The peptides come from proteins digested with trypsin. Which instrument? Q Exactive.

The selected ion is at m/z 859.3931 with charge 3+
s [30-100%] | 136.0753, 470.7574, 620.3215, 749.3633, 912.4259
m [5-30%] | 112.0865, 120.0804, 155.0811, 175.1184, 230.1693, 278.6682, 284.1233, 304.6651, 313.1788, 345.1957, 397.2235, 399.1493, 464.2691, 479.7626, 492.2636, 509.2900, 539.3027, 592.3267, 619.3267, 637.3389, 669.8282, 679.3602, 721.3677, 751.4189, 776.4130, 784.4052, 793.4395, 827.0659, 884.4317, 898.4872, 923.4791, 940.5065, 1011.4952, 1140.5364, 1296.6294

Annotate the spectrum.
175.12 = y1; 278.67 = y4²⁺; 345.20 = b1; 492.26 = b2; 620.32 = b3; 749.36 = b4; 912.43 = b5; 1011.50 = b6; 1140.54 = b7; 539.30 = y4-NH3; 313.18 = y5-H3PO4²⁺; 793.44 = y7-H3PO4; 397.22 = y7-H3PO4²⁺; 940.51 = y8-H3PO4; 470.76 = y8-H3PO4²⁺; 669.83 = y12-H3PO4²⁺; 464.27 = a2; 592.33 = a3; 721.37 = a4; 884.43 = a5; 155.08 = internal PG; 284.12 = internal EPG; 399.15 = internal PGED; 112.09 = imm(R-NH3); 120.08 = imm(F); 136.08 = imm(Y); 230.17 = tag ion

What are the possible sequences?
(+229.16)-DFQEYVEPGEDFPAS(+79.97)PQRR (prob. 99%)

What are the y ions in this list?
y1 and y4.

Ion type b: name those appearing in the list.
b1, b2, b3, b4, b5, b6 and b7.

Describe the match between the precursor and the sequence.
-0.3 ppm, based on a calculated m/z of 859.3934.

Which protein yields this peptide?
Cytoplasmic dynein 1 light intermediate chain 1 (DYNC1LI1, Q9Y6G9), residues 193 to 211.